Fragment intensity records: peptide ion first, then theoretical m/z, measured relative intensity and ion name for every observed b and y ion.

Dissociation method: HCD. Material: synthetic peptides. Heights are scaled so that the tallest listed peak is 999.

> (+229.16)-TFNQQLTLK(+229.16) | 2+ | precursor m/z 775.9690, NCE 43
331.218 = 789 b1
376.276 = 999 y1
478.286 = 450 b2
489.360 = 569 y2
590.407 = 579 y3
592.329 = 599 b3
703.492 = 320 y4
720.388 = 589 b4
831.550 = 150 y5
848.446 = 599 b5
959.609 = 90 y6
961.530 = 310 b6
1062.578 = 200 b7
1220.720 = 80 y8

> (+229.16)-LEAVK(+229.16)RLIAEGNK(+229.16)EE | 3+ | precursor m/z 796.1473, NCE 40
148.060 = 40 y1
343.254 = 939 b1
472.297 = 999 b2
500.334 = 140 b5 2+
543.334 = 569 b3
578.384 = 509 b6 2+
634.361 = 260 y3
634.926 = 250 b7 2+
642.402 = 320 b4
691.468 = 300 b8 2+
694.391 = 100 y10 2+
726.987 = 140 b9 2+
748.404 = 130 y4
791.508 = 529 b10 2+
805.425 = 869 y5
820.019 = 60 b11 2+
877.040 = 210 b12 2+
922.554 = 70 y12 2+
934.468 = 290 y6
958.073 = 350 y13 2+
999.660 = 80 b5
1005.505 = 619 y7
1022.594 = 350 y14 2+
1118.589 = 240 y8
1231.673 = 200 y9
1381.930 = 90 b8

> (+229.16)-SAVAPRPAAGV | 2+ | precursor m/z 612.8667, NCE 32
118.086 = 30 y1
175.108 = 70 y2
246.145 = 80 y3
317.202 = 410 b1
388.239 = 440 b2
406.253 = 999 b6 2+
414.235 = 450 y5
454.779 = 40 b7 2+
487.308 = 549 b3
490.298 = 110 b8 2+
525.817 = 230 b9 2+
554.327 = 280 b10 2+
558.345 = 999 b4
667.389 = 370 y7
738.426 = 360 y8
811.499 = 120 b6
837.494 = 320 y9
908.531 = 350 y10

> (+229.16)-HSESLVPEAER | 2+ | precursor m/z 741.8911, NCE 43
175.119 = 999 y1
367.229 = 330 b1
375.199 = 440 y3
454.261 = 190 b2
583.304 = 220 b3
601.294 = 400 y5
670.336 = 500 b4
700.362 = 200 y6
783.420 = 509 b5
813.446 = 110 y7
882.488 = 260 b6
900.479 = 270 y8
1029.521 = 80 y9
1116.553 = 420 y10

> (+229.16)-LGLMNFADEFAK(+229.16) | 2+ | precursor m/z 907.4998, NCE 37
343.254 = 679 b1
376.276 = 909 y1
400.276 = 849 b2
447.313 = 609 y2
513.360 = 999 b3
594.381 = 569 y3
644.400 = 539 b4
723.424 = 849 y4
758.443 = 679 b5
838.451 = 370 y5
905.512 = 320 b6
909.488 = 390 y6
976.549 = 220 b7
1056.556 = 260 y7
1091.576 = 659 b8
1170.599 = 270 y8
1220.618 = 320 b9
1301.640 = 230 y9
1367.687 = 190 b10
1414.724 = 50 y10
1438.724 = 120 b11
1471.745 = 250 y11

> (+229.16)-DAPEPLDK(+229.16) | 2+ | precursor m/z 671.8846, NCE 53
345.197 = 999 b1
376.276 = 290 y1
416.234 = 190 b2
491.303 = 60 y2
513.287 = 50 b3
604.387 = 20 y3
642.330 = 40 b4
701.440 = 50 y4

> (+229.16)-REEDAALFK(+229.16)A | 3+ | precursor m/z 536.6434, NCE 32
258.161 = 30 b2 2+
322.682 = 90 b3 2+
380.195 = 999 b4 2+
415.714 = 140 b5 2+
447.313 = 280 y2
451.232 = 310 b6 2+
507.775 = 370 b7 2+
581.309 = 160 b8 2+
594.381 = 490 y3
707.465 = 140 y4
759.383 = 40 b4
778.502 = 80 y5
849.540 = 260 y6
901.458 = 90 b6
1014.542 = 40 b7

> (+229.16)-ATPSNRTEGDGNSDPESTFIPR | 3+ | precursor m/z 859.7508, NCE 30
175.119 = 20 y1
272.172 = 60 y2
301.207 = 40 b1
385.256 = 10 y3
402.255 = 60 b2
428.746 = 30 b6 2+
473.753 = 10 y8 2+
532.324 = 10 y4
543.791 = 80 b8 2+
629.815 = 460 b10 2+
633.372 = 10 y5
715.347 = 20 b12 2+
720.404 = 70 y6
758.863 = 20 b13 2+
816.377 = 999 b14 2+
849.446 = 20 y7
929.424 = 70 b16 2+
946.499 = 649 y8
972.940 = 10 b17 2+
1023.464 = 30 b18 2+
1061.526 = 20 y9
1088.499 = 70 y20 2+
1096.998 = 50 b19 2+
1139.023 = 40 y21 2+
1148.558 = 20 y10
1153.540 = 50 b20 2+
1202.067 = 10 b21 2+
1319.623 = 150 y12
1491.671 = 30 y14

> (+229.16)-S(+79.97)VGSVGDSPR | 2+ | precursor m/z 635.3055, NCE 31
175.119 = 240 y1
272.172 = 120 y2
359.204 = 999 y3
397.169 = 170 b1
474.231 = 20 y4
531.252 = 70 y5
553.258 = 40 b3
630.321 = 60 y6
640.290 = 20 b4
717.353 = 50 y7
739.359 = 10 b5
774.374 = 170 y8
796.380 = 20 b6
873.442 = 150 y9
911.407 = 170 b7